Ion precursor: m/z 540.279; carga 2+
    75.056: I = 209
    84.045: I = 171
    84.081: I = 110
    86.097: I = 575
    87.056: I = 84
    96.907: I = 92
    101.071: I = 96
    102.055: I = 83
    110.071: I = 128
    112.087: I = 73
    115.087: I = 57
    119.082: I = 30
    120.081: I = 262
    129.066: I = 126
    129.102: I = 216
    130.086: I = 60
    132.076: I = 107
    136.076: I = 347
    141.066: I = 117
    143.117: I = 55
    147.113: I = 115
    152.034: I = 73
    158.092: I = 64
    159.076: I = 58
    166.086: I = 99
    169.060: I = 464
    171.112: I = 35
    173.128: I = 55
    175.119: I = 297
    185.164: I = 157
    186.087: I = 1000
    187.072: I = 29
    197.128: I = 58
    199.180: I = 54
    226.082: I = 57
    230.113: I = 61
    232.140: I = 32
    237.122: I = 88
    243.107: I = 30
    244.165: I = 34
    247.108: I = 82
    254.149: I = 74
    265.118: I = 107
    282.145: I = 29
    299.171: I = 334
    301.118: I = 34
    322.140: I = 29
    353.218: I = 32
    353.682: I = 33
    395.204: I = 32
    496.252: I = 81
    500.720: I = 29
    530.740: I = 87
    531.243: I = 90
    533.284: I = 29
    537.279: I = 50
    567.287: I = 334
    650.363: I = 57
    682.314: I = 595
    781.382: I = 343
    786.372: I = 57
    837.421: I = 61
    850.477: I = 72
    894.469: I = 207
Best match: GQLVDATYGR 0.99
Monoisotopic mass: 1078.5407 Da
Intensity explained: 63%
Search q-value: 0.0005
Observed mass: 1078.543 Da
Stretches of unproven order: G1-Q2
Fragment ions: 175.119 y(1) | 232.140 y(2) | 395.204 y(3) | 496.252 y(4) | 567.287 y(5) | 682.314 y(6) | 781.382 y(7) | 894.469 y(8) | 186.087 b(2) | 299.171 b(3) | 169.060 b(2)-17 | 282.145 b(3)-17 | 158.092 a(2) | 159.076 DA-28 internal | 187.072 DA internal | 237.122 TY-28 internal | 247.108 TY-18 internal | 265.118 TY internal | 322.140 TYG internal | 84.045 immonium Q-17 | 86.097 immonium L/I | 101.071 immonium Q | 112.087 immonium R-17 | 136.076 immonium Y

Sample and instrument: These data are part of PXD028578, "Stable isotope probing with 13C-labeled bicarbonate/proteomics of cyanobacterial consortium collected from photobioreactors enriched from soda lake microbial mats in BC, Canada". Experimental condition: organism: cyanobacterial consortium (Candidatus Phormidium alkaliphilum with heterotrophic bacteria); material: cell pellet; treatment: 13C-bicarbonate (2% 13C); setting: stirred photobioreactor, 16:8 h light:dark. The digest was prepared with trypsin. Peptides were fragmented with HCD and the spectra were recorded on Q Exactive.